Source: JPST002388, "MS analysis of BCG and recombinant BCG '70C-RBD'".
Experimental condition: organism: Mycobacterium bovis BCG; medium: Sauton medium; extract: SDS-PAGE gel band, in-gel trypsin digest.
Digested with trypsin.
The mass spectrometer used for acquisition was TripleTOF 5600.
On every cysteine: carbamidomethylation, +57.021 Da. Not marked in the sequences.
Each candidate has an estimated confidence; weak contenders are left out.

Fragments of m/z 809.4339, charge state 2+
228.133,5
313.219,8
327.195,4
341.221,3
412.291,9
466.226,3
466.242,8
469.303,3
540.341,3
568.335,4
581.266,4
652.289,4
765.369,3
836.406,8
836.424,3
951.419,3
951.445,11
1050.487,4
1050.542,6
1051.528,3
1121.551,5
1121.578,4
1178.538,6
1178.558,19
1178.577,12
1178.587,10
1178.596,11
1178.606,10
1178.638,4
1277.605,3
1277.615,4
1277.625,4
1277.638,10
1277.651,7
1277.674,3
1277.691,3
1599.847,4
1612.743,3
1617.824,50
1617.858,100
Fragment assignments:
y(4)	466.242
y(5) +D	581.266
y(6) +A	652.289
y(7) +L	765.369
y(8) +A	836.424
y(9) +D	951.445
y(10) +V	1050.542
y(11) +A	1121.551
y(12) +G	1178.577
y(13) +V	1277.651
b(3) +GIG	228.133
b(4) +L	341.221
b(7) +VGA	568.335
a(4)	313.219
a(7)	540.341
p	1617.858
Assignment: GIGLVGAVDALADAGYR - very high
Modifications: none
Elemental formula: C71H116N20O23
Explained intensity: 51%
Bond coverage: 11 of 16
Measured neutral mass: 1616.853 Da